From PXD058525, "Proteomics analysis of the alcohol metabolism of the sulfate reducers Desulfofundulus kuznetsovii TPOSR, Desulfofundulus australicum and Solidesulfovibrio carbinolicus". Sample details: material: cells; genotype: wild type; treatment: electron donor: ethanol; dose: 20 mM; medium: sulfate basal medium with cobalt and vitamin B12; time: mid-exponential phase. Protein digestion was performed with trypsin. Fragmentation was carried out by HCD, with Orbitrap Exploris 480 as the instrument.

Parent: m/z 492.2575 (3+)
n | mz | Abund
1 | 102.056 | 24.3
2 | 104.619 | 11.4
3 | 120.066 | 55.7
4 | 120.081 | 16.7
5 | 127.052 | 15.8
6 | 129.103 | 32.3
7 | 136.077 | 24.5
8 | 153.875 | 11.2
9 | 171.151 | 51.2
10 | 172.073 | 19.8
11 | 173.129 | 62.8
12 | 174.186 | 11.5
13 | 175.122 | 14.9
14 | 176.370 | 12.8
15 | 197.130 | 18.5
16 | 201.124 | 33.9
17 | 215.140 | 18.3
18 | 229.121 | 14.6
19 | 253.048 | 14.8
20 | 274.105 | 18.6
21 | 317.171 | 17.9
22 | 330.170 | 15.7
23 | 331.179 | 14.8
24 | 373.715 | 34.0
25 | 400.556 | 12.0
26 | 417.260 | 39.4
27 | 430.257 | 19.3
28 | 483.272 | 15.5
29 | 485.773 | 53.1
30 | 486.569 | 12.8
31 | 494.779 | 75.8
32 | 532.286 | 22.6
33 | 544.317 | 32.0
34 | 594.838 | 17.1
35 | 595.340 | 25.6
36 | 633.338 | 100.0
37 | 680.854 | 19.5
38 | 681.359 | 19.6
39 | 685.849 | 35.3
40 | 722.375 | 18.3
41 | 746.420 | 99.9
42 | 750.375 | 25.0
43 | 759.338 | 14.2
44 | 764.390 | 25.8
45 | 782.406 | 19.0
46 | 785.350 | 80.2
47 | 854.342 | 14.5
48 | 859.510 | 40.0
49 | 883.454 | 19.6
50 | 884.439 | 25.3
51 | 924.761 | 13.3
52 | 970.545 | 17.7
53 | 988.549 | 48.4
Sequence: NGDTVEIITDKNR
Est. probability: 99%
Molecular formula: C60H103N19O24
Share of listed intensity explained: 56%
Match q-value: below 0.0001
Protein match: GTP pyrophosphokinase (C3Y92_03995, A0A4P6HI20)
Position in protein: 440-452
Order not fixed by the main ion series: N1-G2, K11-N12
Ions assigned:
* 633.338 = y5
* 746.420 = y6
* 494.779 = y8^2
* 173.129 = internal-TV-CO
* 485.773 = y8-H2O^2
* 988.549 = y8
* 859.510 = y7
* 417.260 = y3
* 373.715 = y6^2
* 201.124 = internal-TV
* 544.317 = y9^2
* 102.056 = imm E
* 532.286 = y4
* 172.073 = b2
* 430.257 = y7^2
* 274.105 = internal-GDT
* 197.130 = internal-IT-H2O
* 215.140 = internal-IT
* 317.171 = y5^2
* 970.545 = y8-H2O
* 594.838 = y10^2
* 330.170 = internal-TVE
* 175.122 = y1
* 229.121 = internal-VE